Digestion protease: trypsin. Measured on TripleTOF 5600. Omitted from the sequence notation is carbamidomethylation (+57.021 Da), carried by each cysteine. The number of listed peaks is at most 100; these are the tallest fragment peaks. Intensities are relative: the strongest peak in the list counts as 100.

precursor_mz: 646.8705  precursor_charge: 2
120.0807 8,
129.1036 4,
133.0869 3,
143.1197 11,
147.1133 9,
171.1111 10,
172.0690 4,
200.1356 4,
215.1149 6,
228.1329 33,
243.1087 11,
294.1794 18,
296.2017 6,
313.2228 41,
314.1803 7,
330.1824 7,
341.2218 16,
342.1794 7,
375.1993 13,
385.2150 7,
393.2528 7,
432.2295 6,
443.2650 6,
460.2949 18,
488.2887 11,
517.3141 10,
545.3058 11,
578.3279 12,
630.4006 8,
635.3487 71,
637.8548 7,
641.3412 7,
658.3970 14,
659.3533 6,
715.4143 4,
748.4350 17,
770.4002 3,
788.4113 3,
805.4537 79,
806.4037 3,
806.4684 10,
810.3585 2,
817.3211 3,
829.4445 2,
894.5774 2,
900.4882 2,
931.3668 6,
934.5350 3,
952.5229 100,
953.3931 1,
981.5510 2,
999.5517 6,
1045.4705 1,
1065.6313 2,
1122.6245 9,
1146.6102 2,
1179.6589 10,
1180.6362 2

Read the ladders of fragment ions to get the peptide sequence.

For precursor m/z 646.8705 and charge 2+: neutral mass 1291.726 Da.

With water plus a proton (19.018) as the starting point, the y ladder from the C-terminus reads:
y1 147.1133: +128.0955 = K
y2 294.1794: +147.0661 = F
y3 393.2528: +99.0734 = V
y? 578.3279: +185.0751 = possibly A + N, or G + Q (order not shown)
y? 635.3487: +57.0208 = G
y? 748.4350: +113.0863 = L/I
y? 805.4537: +57.0187 = G
y? 952.5229: +147.0692 = F
y? 1122.6245: +170.1016 = possibly A + V, or G + L/I (order not shown)
y? 1179.6589: +57.0344 = G
MH+ - last y ion: 113.07 = L/I

b ions in order from the N-terminus, measured from a proton (1.007):
b2 171.1111: +170.1038 = possibly A + V, or G + L/I (order not shown)
b3 228.1329: +57.0218 = G
b4 341.2218: +113.0889 = L/I
b5 488.2887: +147.0669 = F
b6 545.3058: +57.0171 = G
b7 658.3970: +113.0912 = L/I
b8 715.4143: +57.0173 = G
b? 829.4445: +114.0302 = tentatively N, or G + G
b? 900.4882: +71.0437 = A
b? 999.5517: +99.0635 = V
b? 1146.6102: +147.0585 = F
From the end of the b ladder to the whole peptide (MH+, less water): 128.11 = K

What the steps support is LGGLFGLG<114.0302>AVFK; they leave the rest open. L stands for leucine or isoleucine, which have the same mass.

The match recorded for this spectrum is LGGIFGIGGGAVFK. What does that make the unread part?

Gap 114.0302 -> GG (114.043)
The peptide's calculated mass is 1291.729 Da.

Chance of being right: 99%
Annotated peaks: 952.5229 -> y10+ | 805.4537 -> y9+ | 635.3487 -> y7+ | 313.2228 -> a4+ | 228.1329 -> b3+ | 294.1794 -> y2+ | 748.4350 -> y8+ | 341.2218 -> b4+ | 658.3970 -> b7+ | 375.1993 -> GGIF internal | 578.3279 -> y6+ | 243.1087 -> GGGA internal | 488.2887 -> b5+ | 545.3058 -> b6+ | 143.1197 -> a2+ | 171.1111 -> b2+ | 1179.6589 -> y13+ | 517.3141 -> a6+ | 147.1133 -> y1+ | 1122.6245 -> y12+ | 120.0807 -> imm F | 637.8548 -> prec-H2O++ | 393.2528 -> y3+ | 999.5517 -> b12+ | 200.1356 -> a3+ | 172.0690 -> GGG internal | 715.4143 -> b8+ | 900.4882 -> b11+ | 981.5510 -> b12-H2O+ | 1146.6102 -> b13+ | 829.4445 -> b10+